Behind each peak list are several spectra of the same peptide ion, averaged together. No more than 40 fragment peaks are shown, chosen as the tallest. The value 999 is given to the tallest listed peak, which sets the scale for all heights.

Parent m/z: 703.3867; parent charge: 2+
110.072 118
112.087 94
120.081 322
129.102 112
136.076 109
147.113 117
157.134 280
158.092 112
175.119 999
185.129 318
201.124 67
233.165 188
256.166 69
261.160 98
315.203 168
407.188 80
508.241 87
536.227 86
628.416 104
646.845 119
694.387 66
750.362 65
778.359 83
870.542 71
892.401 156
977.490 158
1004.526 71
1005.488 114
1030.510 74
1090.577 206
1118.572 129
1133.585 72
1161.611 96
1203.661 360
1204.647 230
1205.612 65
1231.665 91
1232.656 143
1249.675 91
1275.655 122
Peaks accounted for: {"175.119": "y_1 +R", "628.416": "y_5", "870.542": "y_7 +IE", "646.845": "y_11 2+", "185.129": "b_2 +IA", "256.166": "b_3 +A", "407.188": "b_4 +E(na)", "778.359": "b_7 +EIE", "892.401": "b_8 +N", "1005.488": "b_9 +L", "1118.572": "b_10 +L", "1231.665": "b_11 +L", "158.092": "y_1-NH3", "1133.585": "y_9-NH3", "1275.655": "y_11-NH3", "157.134": "a_2", "750.362": "a_7", "977.490": "a_9", "1090.577": "a_10", "1203.661": "a_11", "694.387": "precursor-H2O 2+", "112.087": "Imm-R-NH3", "1204.647": "a_11 M+1"}
Candidates:
#1 IAAEEIENLLLR + a sodium ion in place of a proton (+21.982 Da) (site open)	confident, 99%
Taxon: Escherichia coli

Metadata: The biological material was derived from Escherichia coli. Fragmentation was done with HCD.